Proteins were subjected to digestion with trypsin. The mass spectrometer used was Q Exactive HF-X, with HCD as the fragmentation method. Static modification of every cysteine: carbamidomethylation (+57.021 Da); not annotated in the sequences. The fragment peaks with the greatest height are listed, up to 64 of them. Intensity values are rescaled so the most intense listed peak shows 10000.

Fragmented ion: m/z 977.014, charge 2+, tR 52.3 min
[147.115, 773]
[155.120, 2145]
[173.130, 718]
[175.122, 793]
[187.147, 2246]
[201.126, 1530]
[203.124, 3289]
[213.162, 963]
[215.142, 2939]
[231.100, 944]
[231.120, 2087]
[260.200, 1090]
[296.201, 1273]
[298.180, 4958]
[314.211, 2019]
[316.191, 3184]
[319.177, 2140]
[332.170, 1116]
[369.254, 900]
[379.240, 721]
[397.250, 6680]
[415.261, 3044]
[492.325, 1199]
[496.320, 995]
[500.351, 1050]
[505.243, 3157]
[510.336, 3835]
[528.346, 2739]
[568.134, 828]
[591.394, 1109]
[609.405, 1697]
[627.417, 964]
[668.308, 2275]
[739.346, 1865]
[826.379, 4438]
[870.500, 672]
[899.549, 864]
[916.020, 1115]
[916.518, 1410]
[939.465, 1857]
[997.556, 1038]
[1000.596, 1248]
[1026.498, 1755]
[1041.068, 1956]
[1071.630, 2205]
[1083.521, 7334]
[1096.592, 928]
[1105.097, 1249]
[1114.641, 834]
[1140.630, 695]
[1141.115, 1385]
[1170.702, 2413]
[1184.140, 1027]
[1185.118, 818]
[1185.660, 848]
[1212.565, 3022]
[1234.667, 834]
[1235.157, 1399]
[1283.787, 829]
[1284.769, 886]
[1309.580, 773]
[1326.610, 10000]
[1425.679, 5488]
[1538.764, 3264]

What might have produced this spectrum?
1. TLTVLVNEGSLSAYGEGSR	99%

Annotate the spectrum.
175.122 = y1, 319.177 = y3, 505.243 = y5, 668.308 = y6, 739.346 = y7, 826.379 = y8, 939.465 = y9, 1026.498 = y10, 1083.521 = y11, 1212.565 = y12, 1326.610 = y13, 1425.679 = y14, 1538.764 = y15, 215.142 = b2, 316.191 = b3, 415.261 = b4, 528.346 = b5, 627.417 = b6, 870.500 = b8, 1309.580 = y13-NH3, 298.180 = b3-H2O, 397.250 = b4-H2O, 510.336 = b5-H2O, 609.405 = b6-H2O, 187.147 = a2, 500.351 = a5, 173.130 = TV-CO internal, 201.126 = TV internal, 213.162 = VL internal, 296.201 = LTV-H2O internal, 314.211 = LTV internal

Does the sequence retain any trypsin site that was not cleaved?
There are none.

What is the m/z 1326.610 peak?
The peak at m/z 1326.610 is y13: the last 13 residues (NEGSLSAYGEGSR), charge 1+.

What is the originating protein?
Siderophore ABC transporter substrate-binding protein (MX635_06265, A0AAW8R9H3, Carnobacterium divergens), residues 195 to 213; it is shared, with other genes numbering 1.

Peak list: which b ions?
b2, b3, b4, b5, b6 and b8.